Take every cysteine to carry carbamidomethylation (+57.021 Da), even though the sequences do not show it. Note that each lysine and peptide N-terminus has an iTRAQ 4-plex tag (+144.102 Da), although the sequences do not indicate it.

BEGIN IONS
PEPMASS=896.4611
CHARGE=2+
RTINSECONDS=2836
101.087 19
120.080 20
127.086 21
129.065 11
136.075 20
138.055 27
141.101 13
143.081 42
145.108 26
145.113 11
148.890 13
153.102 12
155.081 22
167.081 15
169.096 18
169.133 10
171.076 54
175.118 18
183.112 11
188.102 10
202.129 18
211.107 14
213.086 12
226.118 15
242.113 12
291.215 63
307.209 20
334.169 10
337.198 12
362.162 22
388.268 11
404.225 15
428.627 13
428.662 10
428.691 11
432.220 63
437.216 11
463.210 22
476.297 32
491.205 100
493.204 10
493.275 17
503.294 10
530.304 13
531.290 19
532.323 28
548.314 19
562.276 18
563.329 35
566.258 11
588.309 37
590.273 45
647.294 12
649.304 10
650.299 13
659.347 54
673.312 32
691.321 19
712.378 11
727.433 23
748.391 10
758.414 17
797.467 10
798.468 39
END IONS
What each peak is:
- 145.108: tag ion
- 202.129: b_1
- 291.215: y_1
- 334.169: a_2
- 362.162: b_2
- 463.210: a_3
- 476.297: y_3
- 491.205: b_3
- 562.276: a_4
- 563.329: y_4
- 590.273: b_4
- 673.312: b_5-H2O
- 691.321: b_5
Peptide call: GCEVTPDVNISGQK
Conf.: confident
Formula: C69[13C]6H126N20[15N]2O26S
Mass error: +0.0 ppm
Intensity explained: 32%
Cleavages seen: 8 of 13
Protein: Fermitin family homolog 2 (FERMT2, Q96AC1)
Protein's organism: Homo sapiens
Precursor neutral mass: 1790.908 Da

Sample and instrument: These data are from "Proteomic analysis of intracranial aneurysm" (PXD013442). Taxonomy: Homo sapiens. The protease used was trypsin. Setup: LTQ Orbitrap, HCD.